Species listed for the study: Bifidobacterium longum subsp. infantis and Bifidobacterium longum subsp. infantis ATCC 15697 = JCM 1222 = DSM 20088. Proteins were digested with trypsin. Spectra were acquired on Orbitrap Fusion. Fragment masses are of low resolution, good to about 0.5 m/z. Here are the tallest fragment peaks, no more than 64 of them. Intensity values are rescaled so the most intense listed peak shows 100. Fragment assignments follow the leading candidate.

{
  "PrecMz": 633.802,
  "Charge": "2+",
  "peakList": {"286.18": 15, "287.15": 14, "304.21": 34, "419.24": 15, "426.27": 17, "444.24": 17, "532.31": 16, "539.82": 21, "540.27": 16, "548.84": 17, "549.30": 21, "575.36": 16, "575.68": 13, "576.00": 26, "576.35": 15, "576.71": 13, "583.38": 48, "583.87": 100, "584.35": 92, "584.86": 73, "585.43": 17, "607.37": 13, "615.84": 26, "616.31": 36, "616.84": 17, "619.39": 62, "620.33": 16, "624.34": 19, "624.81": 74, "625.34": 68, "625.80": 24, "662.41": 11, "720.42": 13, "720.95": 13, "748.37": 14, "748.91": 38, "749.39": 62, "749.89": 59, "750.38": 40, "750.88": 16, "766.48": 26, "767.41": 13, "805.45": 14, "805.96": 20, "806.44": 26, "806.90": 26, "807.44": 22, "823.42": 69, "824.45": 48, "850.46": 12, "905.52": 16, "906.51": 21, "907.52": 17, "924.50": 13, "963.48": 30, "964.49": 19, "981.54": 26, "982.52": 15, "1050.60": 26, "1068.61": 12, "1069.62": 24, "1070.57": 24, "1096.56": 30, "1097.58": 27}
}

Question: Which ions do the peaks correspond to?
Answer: 304.21 (y2), 419.24 (y3), 532.31 (y4), 619.39 (y5), 766.48 (y6), 823.42 (y7), 924.50 (y8), 981.54 (y9), 1096.56 (y10), 548.84 (y10^2+), 584.35 (y11^2+), 286.18 (b3), 444.24 (b5), 963.48 (b10), 805.45 (y7-18), 806.44 (y7-17), 906.51 (y8-18), 426.27 (b5-18), 624.81 (p-18^2+), 620.33 (y5 13C), 767.41 (y6 13C), 982.52 (y9 13C)

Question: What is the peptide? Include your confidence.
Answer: VADGTGFSLDER - very strong, 99%

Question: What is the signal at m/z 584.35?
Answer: Peak at m/z 584.35, assigned y11^2+: the last 11 residues (ADGTGFSLDER), charge 2+.